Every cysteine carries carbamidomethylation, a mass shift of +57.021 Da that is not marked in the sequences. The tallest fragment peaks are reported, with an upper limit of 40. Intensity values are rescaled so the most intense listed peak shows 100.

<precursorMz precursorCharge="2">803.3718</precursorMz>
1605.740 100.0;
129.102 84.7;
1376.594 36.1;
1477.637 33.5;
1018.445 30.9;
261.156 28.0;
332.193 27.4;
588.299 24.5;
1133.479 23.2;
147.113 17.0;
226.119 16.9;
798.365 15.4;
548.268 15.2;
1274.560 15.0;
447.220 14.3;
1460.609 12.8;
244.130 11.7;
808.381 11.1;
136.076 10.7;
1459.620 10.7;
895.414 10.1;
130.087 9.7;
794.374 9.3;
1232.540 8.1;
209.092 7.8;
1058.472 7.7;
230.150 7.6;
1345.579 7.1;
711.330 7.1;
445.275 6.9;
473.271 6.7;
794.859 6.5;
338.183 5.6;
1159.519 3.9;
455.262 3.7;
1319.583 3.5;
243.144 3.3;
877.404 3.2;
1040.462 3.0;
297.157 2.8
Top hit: KTGSVDGYSYTDANK
ID confidence: 0.99
Chemical formula: C68H104N18O27
Precursor error: -1.7 ppm
Intensity explained: 95%
Bonds covered: 13 of 14
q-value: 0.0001
From protein: Cytochrome c (BJF96_g4246, A0A2J8FGF0)
Residues: 42-56
Measured neutral mass: 1604.729 Da
What each peak is: 147.113: y1; 261.156: y2; 332.193: y3; 447.220: y4; 548.268: y5; 711.330: y6; 798.365: y7; 1018.445: y9; 1133.479: y10; 1232.540: y11; 1319.583: y12; 1376.594: y13; 1477.637: y14; 230.150: b2; 473.271: b5; 588.299: b6; 808.381: b8; 895.414: b9; 1058.472: b10; 1159.519: b11; 1274.560: b12; 1345.579: b13; 1459.620: b14; 129.102: y1-H2O; 130.087: y1-NH3; 243.144: y2-H2O; 244.130: y2-NH3; 1460.609: y14-NH3; 455.262: b5-H2O; 877.404: b9-H2O; 1040.462: b10-H2O; 445.275: a5; 794.374: p-H2O 2+; 794.859: p-NH3 2+; 1605.740: p; 136.076: Imm-Y

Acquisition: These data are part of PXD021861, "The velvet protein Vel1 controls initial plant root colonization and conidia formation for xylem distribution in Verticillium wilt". Organism(s): Verticillium dahliae JR2. Sample conditions: strain: JR2; material: mycelium; medium: potato dextrose medium; time: 72 h growth; extract: GFP-Trap affinity pull-down. The proteins had been digested by trypsin. Note that the instrument was Q Exactive HF. The software merged each recognised isotope cluster into one peak at charge 1.